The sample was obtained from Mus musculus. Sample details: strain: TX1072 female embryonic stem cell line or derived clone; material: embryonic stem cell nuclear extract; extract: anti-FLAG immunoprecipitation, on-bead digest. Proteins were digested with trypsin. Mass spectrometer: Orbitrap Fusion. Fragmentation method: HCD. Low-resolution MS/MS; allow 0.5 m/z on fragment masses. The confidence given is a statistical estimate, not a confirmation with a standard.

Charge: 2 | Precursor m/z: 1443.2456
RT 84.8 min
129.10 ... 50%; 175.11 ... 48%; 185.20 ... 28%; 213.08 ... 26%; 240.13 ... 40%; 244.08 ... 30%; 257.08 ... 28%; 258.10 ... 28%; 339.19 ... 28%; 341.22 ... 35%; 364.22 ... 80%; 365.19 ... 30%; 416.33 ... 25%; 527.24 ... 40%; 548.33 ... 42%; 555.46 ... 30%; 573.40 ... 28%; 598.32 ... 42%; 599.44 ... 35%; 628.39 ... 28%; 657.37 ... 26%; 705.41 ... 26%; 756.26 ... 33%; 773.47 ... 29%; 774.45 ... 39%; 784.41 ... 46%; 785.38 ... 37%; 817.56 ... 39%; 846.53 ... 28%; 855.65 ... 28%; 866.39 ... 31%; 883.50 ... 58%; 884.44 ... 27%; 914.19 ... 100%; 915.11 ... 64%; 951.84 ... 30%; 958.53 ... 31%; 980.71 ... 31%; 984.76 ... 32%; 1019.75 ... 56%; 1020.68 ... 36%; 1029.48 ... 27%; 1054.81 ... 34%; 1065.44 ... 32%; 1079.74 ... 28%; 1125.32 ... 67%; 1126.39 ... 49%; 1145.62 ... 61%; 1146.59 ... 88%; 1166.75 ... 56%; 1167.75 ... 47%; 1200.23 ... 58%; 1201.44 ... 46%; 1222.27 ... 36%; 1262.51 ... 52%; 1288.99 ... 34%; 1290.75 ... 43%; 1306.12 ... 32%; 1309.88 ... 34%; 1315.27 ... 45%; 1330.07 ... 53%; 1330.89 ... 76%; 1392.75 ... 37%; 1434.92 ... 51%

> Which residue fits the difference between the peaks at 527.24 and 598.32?
Spacing 71.08 -> alanine (A), residue mass 71.04.

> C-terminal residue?
Arginine, written R.

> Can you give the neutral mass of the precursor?
Using (m/z − 1.00728) × 2, the mass is 2884.477 Da.

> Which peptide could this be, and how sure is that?
LLHYAGEVTYSVTGFLDKNNDLLFR (99%)

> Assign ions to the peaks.
175.11 -> y(1) | 364.22 -> b(3) | 527.24 -> b(4) | 548.33 -> y(4) | 598.32 -> b(5) | 784.41 -> b(7) | 883.50 -> b(8) | 884.44 -> b(8)+i | 951.84 -> y(16)²⁺ | 1330.07 -> y(23)²⁺

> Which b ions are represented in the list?
b3, b4, b5, b7 and b8.

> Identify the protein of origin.
Unconventional myosin-Ic (Myo1c, Q9WTI7), residues 544 to 568.